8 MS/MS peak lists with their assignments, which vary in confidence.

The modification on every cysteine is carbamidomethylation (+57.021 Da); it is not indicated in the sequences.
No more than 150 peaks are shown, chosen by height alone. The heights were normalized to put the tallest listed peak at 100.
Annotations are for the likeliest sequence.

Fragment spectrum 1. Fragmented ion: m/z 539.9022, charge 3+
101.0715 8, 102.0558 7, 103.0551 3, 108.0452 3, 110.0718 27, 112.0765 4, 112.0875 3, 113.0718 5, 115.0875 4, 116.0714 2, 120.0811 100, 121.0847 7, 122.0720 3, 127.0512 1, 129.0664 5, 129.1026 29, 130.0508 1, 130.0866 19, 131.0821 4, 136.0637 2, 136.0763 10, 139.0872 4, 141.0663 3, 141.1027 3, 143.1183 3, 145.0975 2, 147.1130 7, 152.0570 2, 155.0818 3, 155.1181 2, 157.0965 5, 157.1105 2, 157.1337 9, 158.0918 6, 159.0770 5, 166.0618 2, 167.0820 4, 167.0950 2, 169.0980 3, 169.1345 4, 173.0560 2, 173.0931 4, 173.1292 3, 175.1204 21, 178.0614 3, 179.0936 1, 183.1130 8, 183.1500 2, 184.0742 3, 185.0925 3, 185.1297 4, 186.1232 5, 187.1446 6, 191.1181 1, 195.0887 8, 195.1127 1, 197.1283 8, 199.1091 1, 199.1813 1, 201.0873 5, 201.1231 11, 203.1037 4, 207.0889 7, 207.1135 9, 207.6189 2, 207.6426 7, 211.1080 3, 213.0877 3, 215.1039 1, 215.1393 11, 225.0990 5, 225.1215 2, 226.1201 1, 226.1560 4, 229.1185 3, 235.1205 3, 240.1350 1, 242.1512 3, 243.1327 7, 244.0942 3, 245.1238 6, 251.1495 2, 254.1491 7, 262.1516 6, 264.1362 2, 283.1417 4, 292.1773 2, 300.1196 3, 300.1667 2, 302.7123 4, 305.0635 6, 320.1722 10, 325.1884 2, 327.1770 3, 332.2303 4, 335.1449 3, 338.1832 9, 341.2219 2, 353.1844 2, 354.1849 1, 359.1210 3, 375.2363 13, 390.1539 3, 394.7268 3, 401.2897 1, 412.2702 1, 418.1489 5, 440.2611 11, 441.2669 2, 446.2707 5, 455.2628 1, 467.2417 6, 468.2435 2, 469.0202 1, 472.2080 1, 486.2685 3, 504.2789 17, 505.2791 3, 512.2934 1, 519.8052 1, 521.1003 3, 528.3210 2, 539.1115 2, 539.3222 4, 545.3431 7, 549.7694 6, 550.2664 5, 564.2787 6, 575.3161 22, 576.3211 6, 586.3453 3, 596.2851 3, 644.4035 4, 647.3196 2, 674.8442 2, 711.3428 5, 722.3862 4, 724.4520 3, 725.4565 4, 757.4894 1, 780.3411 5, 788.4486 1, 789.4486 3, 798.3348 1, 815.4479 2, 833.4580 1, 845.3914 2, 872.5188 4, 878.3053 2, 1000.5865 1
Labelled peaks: 102.0558 [imm E], 110.0718 [imm H], 112.0875 [imm R-NH3], 120.0811 [imm F], 121.0847 [imm F 13C], 157.1105 [y1-H2O+], 158.0918 [y1-NH3+], 175.1204 [y1+], 207.0889 [b2-H3PO4+], 245.1238 [y2-NH3+], 262.1516 [y2+], 305.0635 [b2+], 320.1722 [b3-H3PO4+], 353.1844 [y6-NH3++], 375.2363 [y3+], 390.1539 [a3+], 418.1489 [b3+], 467.2417 [b4-H3PO4+], 468.2435 [b4-H3PO4+ 13C], 486.2685 [y4-H2O+], 504.2789 [y4+], 505.2791 [y4+ 13C], 575.3161 [y5+], 576.3211 [y5+ 13C], 596.2851 [b5-H3PO4+], 722.3862 [y6+], 878.3053 [b7-H2O+]
Best hit: S[Phospho]HIFEDSFAEISR
ID confidence: medium
Alternative assignments: SHIFEDS[Phospho]FAEISR [very low]
Precursor neutral mass: 1616.685 Da

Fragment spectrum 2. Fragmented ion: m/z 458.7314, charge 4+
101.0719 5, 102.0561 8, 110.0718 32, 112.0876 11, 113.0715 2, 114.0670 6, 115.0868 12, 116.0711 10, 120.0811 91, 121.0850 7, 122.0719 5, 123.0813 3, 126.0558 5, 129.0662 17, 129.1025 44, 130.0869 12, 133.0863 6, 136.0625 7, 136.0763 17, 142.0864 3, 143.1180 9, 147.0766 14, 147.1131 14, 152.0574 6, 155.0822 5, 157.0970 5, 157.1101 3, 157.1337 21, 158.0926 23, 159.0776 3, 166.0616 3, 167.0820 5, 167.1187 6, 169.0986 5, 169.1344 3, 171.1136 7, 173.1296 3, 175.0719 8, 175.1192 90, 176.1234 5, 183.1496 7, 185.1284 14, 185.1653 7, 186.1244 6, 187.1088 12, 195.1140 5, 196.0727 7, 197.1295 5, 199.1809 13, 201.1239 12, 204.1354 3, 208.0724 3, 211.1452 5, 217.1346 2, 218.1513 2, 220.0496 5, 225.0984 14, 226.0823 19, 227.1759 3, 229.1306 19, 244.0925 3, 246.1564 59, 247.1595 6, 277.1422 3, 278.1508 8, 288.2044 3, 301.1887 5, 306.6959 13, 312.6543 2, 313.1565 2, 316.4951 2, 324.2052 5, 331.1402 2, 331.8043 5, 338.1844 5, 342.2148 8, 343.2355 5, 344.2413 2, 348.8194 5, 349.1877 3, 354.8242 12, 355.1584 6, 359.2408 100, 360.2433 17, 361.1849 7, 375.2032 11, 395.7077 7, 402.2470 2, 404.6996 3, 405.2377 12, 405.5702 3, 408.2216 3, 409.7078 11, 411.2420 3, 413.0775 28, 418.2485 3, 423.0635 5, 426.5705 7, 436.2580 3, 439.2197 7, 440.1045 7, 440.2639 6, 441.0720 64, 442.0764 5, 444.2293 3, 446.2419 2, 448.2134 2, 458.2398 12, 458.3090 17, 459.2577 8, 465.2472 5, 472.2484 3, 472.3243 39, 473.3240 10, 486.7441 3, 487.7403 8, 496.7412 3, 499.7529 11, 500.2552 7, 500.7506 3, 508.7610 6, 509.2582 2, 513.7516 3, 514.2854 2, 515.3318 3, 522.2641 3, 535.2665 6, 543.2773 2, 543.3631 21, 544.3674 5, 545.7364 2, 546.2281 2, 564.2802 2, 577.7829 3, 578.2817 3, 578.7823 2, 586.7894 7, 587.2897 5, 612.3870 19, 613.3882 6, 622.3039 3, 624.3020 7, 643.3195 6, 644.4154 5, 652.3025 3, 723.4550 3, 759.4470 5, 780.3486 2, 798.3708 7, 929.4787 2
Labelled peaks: nothing assigned
Best hit: unidentified
Precursor neutral mass: 1830.896 Da

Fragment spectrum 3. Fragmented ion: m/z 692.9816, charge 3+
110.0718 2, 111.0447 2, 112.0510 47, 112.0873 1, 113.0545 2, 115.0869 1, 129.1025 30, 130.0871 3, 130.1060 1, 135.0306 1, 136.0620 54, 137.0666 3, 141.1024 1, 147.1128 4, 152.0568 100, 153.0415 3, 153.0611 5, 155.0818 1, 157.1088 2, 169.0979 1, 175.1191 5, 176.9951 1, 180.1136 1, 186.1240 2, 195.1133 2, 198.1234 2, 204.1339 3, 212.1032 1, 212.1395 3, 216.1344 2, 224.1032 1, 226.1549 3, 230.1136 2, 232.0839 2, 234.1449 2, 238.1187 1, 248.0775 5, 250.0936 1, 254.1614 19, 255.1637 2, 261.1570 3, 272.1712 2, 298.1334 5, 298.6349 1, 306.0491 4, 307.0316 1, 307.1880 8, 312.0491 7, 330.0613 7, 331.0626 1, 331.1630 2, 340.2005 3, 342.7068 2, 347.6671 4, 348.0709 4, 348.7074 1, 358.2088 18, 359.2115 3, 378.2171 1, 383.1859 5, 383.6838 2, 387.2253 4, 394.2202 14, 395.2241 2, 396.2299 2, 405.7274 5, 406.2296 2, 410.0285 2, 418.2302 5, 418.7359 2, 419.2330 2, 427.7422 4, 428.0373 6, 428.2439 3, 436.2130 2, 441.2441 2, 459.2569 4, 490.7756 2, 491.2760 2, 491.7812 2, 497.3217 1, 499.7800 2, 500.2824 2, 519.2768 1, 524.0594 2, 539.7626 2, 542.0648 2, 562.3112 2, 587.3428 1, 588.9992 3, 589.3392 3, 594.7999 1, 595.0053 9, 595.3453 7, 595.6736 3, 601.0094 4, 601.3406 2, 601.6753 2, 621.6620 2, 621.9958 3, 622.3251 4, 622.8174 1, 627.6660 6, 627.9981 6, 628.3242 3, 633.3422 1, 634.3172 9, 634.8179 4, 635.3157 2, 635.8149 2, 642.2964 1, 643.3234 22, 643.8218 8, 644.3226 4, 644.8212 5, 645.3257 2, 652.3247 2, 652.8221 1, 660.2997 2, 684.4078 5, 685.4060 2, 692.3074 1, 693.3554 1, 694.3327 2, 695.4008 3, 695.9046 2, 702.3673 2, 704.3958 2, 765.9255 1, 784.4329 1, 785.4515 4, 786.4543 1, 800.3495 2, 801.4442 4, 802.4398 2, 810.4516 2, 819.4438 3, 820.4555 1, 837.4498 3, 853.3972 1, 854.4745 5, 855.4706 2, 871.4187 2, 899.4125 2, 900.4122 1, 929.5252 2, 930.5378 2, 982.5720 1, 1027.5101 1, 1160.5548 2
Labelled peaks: 112.0873 [imm R-NH3], 129.1025 [y1-H2O+], 130.0871 [y1-NH3+], 130.1060 [y1-H2O+ 13C], 147.1128 [y1+], 186.1240 [y2-H2O+], 204.1339 [y2+], 254.1614 [b2+], 255.1637 [b2+ 13C], 261.1570 [y3+], 307.1880 [b3-H2O+], 340.2005 [y4-H2O+], 342.7068 [y7++], 358.2088 [y4+], 359.2115 [y4+ 13C], 394.2202 [b4-H3PO4+], 395.2241 [b4-H3PO4+ 13C], 427.7422 [y9-H3PO4++], 428.2439 [y9-H3PO4++ 13C], 441.2441 [y5-H2O+], 459.2569 [y5+], 491.2760 [b5-H3PO4+], 562.3112 [b6-H3PO4+], 633.3422 [b7-H3PO4+], 684.4078 [y7+], 685.4060 [y7+ 13C], 785.4515 [y8+], 786.4543 [y8+ 13C], 800.3495 [b8-H3PO4+], 854.4745 [y9-H3PO4+], 855.4706 [y9-H3PO4+ 13C], 899.4125 [b9-H3PO4+], 900.4122 [b9-H3PO4+ 13C], 982.5720 [y10-H3PO4+], 1027.5101 [b10-H3PO4+]
Best hit: RPAS[Phospho]PAAS[Phospho]VKS[Phospho]TPKTPGGK
ID confidence: medium
Alternative assignments: RPAS[Phospho]PAAS[Phospho]VKST[Phospho]PKTPGGK [very low]
Precursor neutral mass: 2075.923 Da

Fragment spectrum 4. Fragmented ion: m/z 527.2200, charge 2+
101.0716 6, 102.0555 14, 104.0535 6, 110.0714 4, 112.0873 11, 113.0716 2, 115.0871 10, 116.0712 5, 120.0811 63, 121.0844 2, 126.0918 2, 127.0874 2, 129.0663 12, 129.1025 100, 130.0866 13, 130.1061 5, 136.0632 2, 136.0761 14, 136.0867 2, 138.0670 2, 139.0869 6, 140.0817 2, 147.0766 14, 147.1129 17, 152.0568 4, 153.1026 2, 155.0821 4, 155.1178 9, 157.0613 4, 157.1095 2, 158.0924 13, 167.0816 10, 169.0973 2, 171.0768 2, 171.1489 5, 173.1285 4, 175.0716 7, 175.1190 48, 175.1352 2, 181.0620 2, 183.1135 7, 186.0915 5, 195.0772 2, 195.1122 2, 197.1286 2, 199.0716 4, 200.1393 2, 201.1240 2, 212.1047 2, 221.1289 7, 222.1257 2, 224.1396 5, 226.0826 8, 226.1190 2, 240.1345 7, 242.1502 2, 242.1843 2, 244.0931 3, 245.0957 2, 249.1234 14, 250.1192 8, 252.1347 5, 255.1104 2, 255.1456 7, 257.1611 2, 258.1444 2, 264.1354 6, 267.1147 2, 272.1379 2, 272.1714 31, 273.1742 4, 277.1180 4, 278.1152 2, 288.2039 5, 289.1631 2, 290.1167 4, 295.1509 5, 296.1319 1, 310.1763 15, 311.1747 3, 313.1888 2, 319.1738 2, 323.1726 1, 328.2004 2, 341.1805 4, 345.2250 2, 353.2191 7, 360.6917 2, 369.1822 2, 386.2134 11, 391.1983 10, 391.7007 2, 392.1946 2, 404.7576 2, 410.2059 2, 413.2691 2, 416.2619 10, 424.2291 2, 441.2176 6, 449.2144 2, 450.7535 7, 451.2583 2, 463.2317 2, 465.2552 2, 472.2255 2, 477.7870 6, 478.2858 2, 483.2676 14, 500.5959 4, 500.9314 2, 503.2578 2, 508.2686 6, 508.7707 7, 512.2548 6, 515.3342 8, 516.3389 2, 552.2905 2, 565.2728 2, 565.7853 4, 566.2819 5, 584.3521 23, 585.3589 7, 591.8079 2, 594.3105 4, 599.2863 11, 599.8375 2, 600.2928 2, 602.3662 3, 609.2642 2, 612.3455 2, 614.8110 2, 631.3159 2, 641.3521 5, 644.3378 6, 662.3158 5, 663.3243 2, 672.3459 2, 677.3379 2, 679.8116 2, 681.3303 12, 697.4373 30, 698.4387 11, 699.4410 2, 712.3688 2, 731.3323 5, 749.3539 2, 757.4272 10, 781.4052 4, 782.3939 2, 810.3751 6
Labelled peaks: 104.0535 [imm M], 129.1025 [y1-H2O+], 130.0866 [y1-NH3+], 130.1061 [y1-H2O+ 13C], 136.0761 [imm Y], 147.0766 [a2+], 147.1129 [y1+], 157.0613 [b2-H2O+], 175.0716 [b2+], 244.0931 [b3-H3PO4+], 310.1763 [y2+], 311.1747 [y2+ 13C], 391.1983 [y7-H3PO4++], 391.7007 [y7-H3PO4++ 13C], 441.2176 [y3+], 512.2548 [y4+], 599.2863 [y5+], 600.2928 [y5+ 13C], 712.3688 [y6+]
Best hit: SSS[Phospho]LSAMYK
ID confidence: medium
Alternative assignments: S[Phospho]SSLSAMYK [very low]; SS[Phospho]SLSAMYK [very low]
Precursor neutral mass: 1052.425 Da

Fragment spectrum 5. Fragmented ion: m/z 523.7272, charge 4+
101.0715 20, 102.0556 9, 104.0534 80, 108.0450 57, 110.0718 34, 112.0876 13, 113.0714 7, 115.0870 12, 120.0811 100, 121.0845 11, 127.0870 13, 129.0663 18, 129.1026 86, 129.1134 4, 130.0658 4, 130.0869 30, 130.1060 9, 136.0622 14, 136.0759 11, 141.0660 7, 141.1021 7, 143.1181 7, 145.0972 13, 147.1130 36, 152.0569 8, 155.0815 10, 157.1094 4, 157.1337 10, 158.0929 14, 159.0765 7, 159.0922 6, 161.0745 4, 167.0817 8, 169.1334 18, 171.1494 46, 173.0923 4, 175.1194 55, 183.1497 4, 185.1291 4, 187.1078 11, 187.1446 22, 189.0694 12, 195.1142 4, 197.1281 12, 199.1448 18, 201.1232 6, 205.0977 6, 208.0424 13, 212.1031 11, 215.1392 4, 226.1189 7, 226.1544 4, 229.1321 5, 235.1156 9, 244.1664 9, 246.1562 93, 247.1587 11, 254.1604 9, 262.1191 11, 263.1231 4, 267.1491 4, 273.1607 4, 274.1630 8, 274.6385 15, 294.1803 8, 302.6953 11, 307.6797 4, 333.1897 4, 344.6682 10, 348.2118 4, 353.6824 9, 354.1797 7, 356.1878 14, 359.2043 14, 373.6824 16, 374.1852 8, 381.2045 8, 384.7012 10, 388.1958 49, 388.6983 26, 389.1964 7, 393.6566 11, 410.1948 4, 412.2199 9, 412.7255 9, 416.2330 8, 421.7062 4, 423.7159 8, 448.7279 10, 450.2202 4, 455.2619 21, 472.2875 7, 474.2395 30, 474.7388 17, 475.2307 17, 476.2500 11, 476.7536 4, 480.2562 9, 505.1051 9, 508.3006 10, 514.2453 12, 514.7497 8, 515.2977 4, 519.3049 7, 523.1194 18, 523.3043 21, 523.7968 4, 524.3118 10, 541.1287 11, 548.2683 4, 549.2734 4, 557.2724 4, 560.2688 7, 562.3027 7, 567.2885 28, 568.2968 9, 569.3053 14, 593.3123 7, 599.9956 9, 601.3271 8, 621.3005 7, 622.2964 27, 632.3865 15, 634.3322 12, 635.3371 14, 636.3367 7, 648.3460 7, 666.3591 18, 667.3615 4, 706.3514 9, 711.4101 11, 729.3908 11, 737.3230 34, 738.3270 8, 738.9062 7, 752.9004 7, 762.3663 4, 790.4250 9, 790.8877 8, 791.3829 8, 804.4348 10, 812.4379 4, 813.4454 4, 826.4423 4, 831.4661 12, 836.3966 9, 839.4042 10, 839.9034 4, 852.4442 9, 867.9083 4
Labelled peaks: 104.0534 [imm M], 110.0718 [imm H], 112.0876 [imm R-NH3], 120.0811 [imm F], 121.0845 [imm F 13C], 129.1134 [imm R], 157.1094 [y1-H2O+], 158.0929 [y1-NH3+], 161.0745 [a2+], 175.1194 [y1+], 189.0694 [b2+], 212.1031 [internal GPG], 226.1189 [internal AGP], 229.1321 [y2-NH3+], 246.1562 [y2+], 247.1587 [y2+ 13C], 475.2307 [y4+], 514.2453 [b11-H3PO4++], 514.7497 [b11-H3PO4++ 13C], 622.2964 [y5+], 706.3514 [b8-H2O+], 737.3230 [y6+], 738.3270 [y6+ 13C], 762.3663 [y13-H3PO4++], 836.3966 [y7+], 839.4042 [y15-H3PO4++], 839.9034 [y15-H3PO4++ 13C], 867.9083 [y16-H3PO4++]
Best hit: MGAGPGPRPHS[Phospho]MVDFNDAR
ID confidence: high
Monoisotopic mass: 2090.8816 Da
Precursor neutral mass: 2090.880 Da
Order not fixed by the main ion series: M1-G2, A3-M12, N16-D17

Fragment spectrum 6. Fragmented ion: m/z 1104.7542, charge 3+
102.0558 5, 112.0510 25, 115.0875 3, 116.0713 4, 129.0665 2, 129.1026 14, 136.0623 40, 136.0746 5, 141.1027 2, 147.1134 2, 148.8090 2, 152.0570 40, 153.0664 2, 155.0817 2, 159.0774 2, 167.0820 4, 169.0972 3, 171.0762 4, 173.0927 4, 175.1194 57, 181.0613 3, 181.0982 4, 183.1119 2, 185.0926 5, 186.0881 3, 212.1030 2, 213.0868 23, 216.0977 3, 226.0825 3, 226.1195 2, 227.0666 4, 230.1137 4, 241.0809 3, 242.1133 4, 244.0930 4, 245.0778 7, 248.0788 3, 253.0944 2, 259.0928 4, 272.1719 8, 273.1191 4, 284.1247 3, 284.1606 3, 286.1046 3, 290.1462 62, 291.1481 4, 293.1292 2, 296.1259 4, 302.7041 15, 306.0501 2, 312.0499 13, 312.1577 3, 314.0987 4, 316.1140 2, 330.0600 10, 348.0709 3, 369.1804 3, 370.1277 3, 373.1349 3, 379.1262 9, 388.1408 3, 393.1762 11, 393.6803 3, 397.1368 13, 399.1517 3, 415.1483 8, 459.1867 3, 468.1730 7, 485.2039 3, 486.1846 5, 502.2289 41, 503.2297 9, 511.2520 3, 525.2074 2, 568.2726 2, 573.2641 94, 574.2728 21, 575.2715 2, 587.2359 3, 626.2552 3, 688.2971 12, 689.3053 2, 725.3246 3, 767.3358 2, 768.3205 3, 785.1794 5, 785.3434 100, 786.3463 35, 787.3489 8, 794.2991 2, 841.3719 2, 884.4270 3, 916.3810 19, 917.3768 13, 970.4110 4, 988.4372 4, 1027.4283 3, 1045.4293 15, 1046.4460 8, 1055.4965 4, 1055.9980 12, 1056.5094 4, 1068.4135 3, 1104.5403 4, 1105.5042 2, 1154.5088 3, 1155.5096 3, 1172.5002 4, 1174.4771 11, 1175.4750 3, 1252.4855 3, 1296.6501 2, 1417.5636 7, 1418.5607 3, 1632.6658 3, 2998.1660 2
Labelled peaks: nothing assigned
Best hit: unidentified
Precursor neutral mass: 3311.241 Da

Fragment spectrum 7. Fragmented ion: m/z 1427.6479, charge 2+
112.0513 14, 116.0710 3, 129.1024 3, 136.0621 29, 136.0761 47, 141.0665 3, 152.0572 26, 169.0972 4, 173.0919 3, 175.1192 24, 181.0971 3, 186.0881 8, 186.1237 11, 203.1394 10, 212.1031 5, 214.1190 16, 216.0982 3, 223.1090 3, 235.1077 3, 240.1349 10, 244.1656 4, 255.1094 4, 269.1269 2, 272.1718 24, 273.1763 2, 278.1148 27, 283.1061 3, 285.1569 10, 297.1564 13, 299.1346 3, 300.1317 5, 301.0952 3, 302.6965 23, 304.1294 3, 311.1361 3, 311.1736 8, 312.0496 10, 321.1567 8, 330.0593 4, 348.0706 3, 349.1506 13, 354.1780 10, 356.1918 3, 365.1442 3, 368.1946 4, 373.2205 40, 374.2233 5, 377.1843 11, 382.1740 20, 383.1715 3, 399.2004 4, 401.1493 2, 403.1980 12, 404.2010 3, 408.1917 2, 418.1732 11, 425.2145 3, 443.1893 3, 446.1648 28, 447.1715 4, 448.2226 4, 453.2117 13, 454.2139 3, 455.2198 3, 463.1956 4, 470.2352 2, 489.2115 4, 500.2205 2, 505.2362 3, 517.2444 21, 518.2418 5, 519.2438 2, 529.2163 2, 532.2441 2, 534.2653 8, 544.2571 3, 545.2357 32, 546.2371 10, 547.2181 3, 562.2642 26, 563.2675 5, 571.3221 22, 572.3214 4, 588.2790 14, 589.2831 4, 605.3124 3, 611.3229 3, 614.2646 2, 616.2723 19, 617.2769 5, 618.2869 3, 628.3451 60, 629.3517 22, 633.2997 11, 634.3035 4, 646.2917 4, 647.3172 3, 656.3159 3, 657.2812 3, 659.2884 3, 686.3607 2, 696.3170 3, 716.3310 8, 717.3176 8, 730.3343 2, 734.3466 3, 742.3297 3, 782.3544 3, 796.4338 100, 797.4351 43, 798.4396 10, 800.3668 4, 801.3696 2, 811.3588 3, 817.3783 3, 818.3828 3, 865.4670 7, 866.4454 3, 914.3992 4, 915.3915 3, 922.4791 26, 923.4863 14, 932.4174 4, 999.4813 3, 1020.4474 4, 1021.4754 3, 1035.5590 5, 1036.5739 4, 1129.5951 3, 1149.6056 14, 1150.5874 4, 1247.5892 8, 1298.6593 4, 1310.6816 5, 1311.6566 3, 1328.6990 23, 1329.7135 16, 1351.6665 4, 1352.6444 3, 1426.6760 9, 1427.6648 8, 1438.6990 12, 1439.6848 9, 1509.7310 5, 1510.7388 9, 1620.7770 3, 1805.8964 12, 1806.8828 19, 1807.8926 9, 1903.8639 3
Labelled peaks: 136.0761 [imm Y], 169.0972 [internal PA], 173.0919 [internal AT], 175.1192 [y1+], 186.0881 [b3+], 186.1237 [internal NV-CO], 212.1031 [internal NP], 214.1190 [internal NV], 216.0982 [internal TN], 235.1077 [internal AY], 278.1148 [internal YN], 285.1569 [internal NVA], 297.1564 [internal PAQ], 321.1567 [a4+], 349.1506 [b4+], 356.1918 [y3-NH3+], 368.1946 [internal PAQA], 373.2205 [y3+], 374.2233 [y3+ 13C], 377.1843 [internal YNV], 446.1648 [b5-NH3+], 447.1715 [b5-NH3+ 13C], 448.2226 [internal AYNV], 455.2198 [internal PAQAS], 463.1956 [b5+], 534.2653 [a6+], 544.2571 [b6-H2O+], 545.2357 [b6-NH3+], 546.2371 [b6-NH3+ 13C], 562.2642 [b6+], 563.2675 [b6+ 13C], 571.3221 [y5+], 572.3214 [y5+ 13C], 605.3124 [a7+], 611.3229 [y6-NH3+], 616.2723 [b7-NH3+], 617.2769 [b7-NH3+ 13C], 618.2869 [b7-NH3+ 13C2], 628.3451 [y6+], 629.3517 [y6+ 13C], 633.2997 [b7+], 634.3035 [b7+ 13C], 716.3310 [b8-H2O+], 717.3176 [b8-NH3+], 734.3466 [b8+], 796.4338 [y8+], 797.4351 [y8+ 13C], 798.4396 [y8+ 13C2], 817.3783 [b9-H2O+], 818.3828 [b9-H2O+ 13C], 922.4791 [y10-H3PO4+], 923.4863 [y10-H3PO4+ 13C], 932.4174 [b10-NH3+], 1020.4474 [y10+], 1035.5590 [y11-H3PO4+], 1036.5739 [y11-H3PO4+ 13C], 1149.6056 [y12-H3PO4+], 1247.5892 [y12+], 1351.6665 [y14-H3PO4+], 1438.6990 [y15-H3PO4+], 1439.6848 [y15-H3PO4+ 13C], 1509.7310 [y16-H3PO4+], 1510.7388 [y16-H3PO4+ 13C], 1805.8964 [y19-H3PO4+], 1806.8828 [y19-H3PO4+ 13C], 1807.8926 [y19-H3PO4+ 13C2], 1903.8639 [y19+]
Best hit: GGAYNVATTNPAQASSDNLGS[Phospho]PAGPTPTR with an M+2 precursor
ID confidence: high
Monoisotopic mass: 2851.2774 Da
Precursor neutral mass: 2853.281 Da (M+2 peak)
Order not fixed by the main ion series: G1-A3, T9-N10, P11-D17, N18-L19, G20-S21, P22-A23, P25-T26, P27-T28

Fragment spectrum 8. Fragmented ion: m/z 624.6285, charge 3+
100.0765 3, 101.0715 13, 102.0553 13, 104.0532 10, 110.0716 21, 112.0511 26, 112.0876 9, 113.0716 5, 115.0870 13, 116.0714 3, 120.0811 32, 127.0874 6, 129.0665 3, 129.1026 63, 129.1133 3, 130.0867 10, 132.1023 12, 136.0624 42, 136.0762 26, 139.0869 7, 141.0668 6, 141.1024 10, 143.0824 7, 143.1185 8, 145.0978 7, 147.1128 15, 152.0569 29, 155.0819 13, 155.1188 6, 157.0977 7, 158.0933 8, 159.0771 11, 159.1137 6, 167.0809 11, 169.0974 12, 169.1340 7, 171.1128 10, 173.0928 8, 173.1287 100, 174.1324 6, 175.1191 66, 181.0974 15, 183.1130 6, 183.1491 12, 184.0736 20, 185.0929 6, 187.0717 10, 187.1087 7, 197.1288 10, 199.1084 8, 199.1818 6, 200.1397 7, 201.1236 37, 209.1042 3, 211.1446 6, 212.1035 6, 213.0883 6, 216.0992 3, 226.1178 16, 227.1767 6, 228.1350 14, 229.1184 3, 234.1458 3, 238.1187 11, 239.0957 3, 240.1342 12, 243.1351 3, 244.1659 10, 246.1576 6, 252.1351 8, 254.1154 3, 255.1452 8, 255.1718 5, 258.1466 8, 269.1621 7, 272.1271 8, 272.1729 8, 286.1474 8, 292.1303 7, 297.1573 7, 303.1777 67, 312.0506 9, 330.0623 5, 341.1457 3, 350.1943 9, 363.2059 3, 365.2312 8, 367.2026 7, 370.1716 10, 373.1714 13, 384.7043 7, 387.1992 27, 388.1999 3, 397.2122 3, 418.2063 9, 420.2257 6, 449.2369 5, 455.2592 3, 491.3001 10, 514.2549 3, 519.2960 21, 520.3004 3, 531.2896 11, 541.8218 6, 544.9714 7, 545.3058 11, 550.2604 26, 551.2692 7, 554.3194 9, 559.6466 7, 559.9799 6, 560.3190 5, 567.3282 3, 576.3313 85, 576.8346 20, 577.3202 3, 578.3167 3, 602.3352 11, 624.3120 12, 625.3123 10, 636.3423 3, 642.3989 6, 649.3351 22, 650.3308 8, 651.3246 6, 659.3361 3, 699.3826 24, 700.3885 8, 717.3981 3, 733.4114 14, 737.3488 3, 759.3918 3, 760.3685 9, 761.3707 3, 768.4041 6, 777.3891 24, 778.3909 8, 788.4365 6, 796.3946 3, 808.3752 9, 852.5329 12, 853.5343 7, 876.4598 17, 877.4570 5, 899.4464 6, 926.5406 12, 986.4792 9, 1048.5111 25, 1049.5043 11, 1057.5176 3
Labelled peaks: 101.0715 [imm Q], 104.0532 [imm M], 112.0876 [imm R-NH3], 120.0811 [b3-H2O++], 129.1133 [imm R], 136.0762 [imm Y], 158.0933 [y1-NH3+], 175.1191 [y1+], 183.1130 [b2-NH3+], 200.1397 [b2+], 240.1342 [b3-NH3+], 286.1474 [y2-NH3+], 292.1303 [internal AGY], 303.1777 [y2+], 350.1943 [y6++], 384.7043 [y7-H3PO4++], 397.2122 [internal PALD], 418.2063 [y3+], 420.2257 [b4+], 491.3001 [a5+], 519.2960 [b5+], 520.3004 [b5+ 13C], 531.2896 [y4+], 602.3352 [y5+], 699.3826 [y6+], 700.3885 [y6+ 13C], 717.3981 [b7+], 768.4041 [y7-H3PO4+], 788.4365 [b8+], 808.3752 [y14++], 899.4464 [y8-H3PO4+], 986.4792 [y9-H3PO4+], 1057.5176 [y10-H3PO4+]
Best hit: KAGYVPTASMS[Phospho]PALDQR
ID confidence: fairly high
Monoisotopic mass: 1870.8648 Da
Precursor neutral mass: 1870.864 Da
Order not fixed by the main ion series: K1-A2, P6-T7, S9-S11

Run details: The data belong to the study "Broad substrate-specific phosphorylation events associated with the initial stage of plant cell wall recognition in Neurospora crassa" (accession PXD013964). The sample was prepared from Neurospora crassa. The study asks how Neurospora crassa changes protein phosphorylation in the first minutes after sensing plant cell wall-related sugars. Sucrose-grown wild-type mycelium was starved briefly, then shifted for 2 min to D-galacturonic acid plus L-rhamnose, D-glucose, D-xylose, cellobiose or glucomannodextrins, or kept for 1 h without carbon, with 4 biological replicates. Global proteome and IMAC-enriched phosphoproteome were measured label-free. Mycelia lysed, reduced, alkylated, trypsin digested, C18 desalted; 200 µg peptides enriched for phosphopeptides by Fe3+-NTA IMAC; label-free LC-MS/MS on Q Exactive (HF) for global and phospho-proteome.